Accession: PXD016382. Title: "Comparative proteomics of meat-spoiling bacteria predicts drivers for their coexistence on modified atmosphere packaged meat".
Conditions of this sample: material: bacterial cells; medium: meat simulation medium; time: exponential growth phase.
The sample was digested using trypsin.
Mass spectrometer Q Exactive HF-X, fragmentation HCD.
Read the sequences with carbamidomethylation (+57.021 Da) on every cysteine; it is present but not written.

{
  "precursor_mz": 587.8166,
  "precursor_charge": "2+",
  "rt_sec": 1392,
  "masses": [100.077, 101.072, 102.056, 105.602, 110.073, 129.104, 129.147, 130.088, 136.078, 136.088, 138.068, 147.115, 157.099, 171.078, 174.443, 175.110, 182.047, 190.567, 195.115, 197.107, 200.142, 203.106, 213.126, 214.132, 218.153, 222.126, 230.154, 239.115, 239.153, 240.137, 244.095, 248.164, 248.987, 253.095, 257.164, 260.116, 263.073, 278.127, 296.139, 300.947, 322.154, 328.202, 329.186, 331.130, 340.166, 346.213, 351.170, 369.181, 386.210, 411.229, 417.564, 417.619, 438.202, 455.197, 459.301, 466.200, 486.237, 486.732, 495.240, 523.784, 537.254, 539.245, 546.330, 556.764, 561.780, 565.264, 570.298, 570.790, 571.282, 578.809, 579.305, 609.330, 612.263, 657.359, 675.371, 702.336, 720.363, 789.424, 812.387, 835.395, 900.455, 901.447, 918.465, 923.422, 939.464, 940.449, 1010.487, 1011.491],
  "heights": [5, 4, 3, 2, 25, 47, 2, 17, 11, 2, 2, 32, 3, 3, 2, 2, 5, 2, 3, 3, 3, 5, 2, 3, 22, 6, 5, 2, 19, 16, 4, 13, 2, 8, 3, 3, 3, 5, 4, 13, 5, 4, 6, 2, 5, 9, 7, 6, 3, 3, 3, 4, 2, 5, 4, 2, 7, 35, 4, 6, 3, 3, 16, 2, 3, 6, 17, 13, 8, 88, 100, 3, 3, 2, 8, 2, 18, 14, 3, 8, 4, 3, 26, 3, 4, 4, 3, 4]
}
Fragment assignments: 147.115 = y1, 218.153 = y2, 346.213 = y3, 459.301 = y4, 546.330 = y5, 675.371 = y6, 789.424 = y7, 918.465 = y8, 523.784 = y9++, 257.164 = b2, 386.210 = b3, 129.104 = y1-H2O, 130.088 = y1-NH3, 200.142 = y2-H2O, 328.202 = y3-H2O, 329.186 = y3-NH3, 657.359 = y6-H2O, 900.455 = y8-H2O, 239.153 = b2-H2O, 240.137 = b2-NH3, 369.181 = b3-NH3, 812.387 = b7-NH3, 939.464 = b8-H2O, 940.449 = b8-NH3, 1011.491 = b9-NH3, 101.072 = a1, 578.809 = p-H2O++, 579.305 = p-NH3++, 244.095 = int. EN, 331.130 = int. NES, 102.056 = imm(E)
Assignment: QKENESLQAK, probability 0.99
Mods: none; Mass error: +16.7 ppm; Share of listed intensity explained: 59%; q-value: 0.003; Source protein: Alanine--tRNA ligase (alaS, A0AAW9K365); Location: 748-757; Measured neutral mass: 1173.619 Da; Order not fixed by the main ion series: none